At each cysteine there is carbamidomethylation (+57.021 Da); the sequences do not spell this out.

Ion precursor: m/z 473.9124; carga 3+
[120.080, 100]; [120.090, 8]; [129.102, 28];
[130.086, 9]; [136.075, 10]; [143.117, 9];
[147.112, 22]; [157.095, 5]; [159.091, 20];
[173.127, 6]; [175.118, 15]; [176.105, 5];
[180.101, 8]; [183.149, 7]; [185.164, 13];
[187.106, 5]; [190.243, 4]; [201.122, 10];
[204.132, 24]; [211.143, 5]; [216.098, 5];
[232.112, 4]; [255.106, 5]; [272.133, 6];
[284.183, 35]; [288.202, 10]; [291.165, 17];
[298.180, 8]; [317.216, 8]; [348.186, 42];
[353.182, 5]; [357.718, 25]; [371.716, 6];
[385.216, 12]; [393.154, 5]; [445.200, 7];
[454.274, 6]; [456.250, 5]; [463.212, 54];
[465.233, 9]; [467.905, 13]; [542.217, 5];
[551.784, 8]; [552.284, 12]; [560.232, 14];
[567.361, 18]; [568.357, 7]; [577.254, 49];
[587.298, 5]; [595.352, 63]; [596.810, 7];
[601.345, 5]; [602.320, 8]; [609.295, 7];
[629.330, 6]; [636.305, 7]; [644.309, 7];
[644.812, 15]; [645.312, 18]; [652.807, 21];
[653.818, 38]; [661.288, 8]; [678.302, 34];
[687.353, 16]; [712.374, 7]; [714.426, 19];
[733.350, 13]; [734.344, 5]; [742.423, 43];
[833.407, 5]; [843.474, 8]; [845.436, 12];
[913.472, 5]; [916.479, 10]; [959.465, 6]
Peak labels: 147.112 -> y1, 204.132 -> y2, 291.165 -> y3, 348.186 -> y4, 463.212 -> y5, 232.112 -> y5^2, 577.254 -> y6, 678.302 -> y7, 653.818 -> y12^2, 385.216 -> b3, 595.352 -> b5, 298.180 -> b5^2, 742.423 -> b6, 371.716 -> b6^2, 843.474 -> b7, 129.102 -> y1-18, 130.086 -> y1-17, 187.106 -> y2-17, 445.200 -> y5-18, 560.232 -> y6-17, 587.298 -> y11-18^2, 644.812 -> y12-18^2, 645.312 -> y12-17^2, 201.122 -> a2, 567.361 -> a5, 714.426 -> a6, 467.905 -> precursor-18^3, 183.149 -> int. PL-28, 211.143 -> int. PL, 216.098 -> int. TN, 272.133 -> int. DR, 120.080 -> imm(F)
Putative peptide: IDRPLFTNN(+0.98)GSGK 0.98
Monoisotopic mass: 1418.7154 Da
Precursor mass error: -0.0 ppm
Share of listed intensity explained: 64%
Backbone bonds with an ion: 10 of 12
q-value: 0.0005
Precursor neutral mass: 1418.715 Da

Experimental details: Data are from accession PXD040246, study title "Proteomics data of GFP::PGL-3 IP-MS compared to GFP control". Sample source (organism): Caenorhabditis elegans. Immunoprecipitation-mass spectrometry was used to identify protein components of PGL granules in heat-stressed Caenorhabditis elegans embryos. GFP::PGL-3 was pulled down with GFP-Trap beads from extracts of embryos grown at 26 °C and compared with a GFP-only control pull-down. Sample conditions: material: embryos; treatment: heat stress (26 °C); extract: GFP-Trap immunoprecipitation. Peptides were generated by digestion with trypsin. Acquisition details: instrument Orbitrap Exploris 480, fragmentation HCD.